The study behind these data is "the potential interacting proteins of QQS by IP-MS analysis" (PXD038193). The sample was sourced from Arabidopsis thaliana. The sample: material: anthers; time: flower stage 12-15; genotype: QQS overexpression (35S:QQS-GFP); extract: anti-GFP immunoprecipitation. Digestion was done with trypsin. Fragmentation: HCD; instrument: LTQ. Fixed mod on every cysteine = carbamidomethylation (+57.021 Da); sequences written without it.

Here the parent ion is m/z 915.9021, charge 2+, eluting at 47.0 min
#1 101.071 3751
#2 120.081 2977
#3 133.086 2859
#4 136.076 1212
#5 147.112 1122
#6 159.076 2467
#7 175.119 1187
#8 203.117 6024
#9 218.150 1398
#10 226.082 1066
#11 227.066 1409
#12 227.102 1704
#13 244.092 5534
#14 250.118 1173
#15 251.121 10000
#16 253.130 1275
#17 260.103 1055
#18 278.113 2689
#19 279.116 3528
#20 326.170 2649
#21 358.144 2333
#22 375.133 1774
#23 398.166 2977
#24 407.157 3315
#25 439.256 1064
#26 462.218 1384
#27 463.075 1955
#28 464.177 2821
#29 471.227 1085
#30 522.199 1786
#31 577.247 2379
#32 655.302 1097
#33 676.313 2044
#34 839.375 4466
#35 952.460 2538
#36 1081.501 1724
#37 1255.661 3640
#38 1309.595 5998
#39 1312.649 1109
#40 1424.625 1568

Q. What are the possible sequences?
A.
1. FMQDPMEIYVDDEAK [confident]

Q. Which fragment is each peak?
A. 147.112: y1, 218.150: y2, 462.218: y4, 577.247: y5, 676.313: y6, 839.375: y7, 952.460: y8, 1081.501: y9, 1309.595: y11, 655.302: y11^2+, 1424.625: y12, 279.116: b2, 522.199: b4, 251.121: a2, 244.092: internal-QD, 358.144: internal-PME, 375.133: internal-MQD, 471.227: internal-PMEI, 101.071: imm. Q, 120.081: imm. F, 136.076: imm. Y

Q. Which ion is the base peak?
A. m/z 251.121 = a2; the first 2 residues (FM), charge 1+, minus CO.

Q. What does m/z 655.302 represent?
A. The m/z 655.302 peak is y11^2+, meaning the last 11 residues (PMEIYVDDEAK), charge 2+.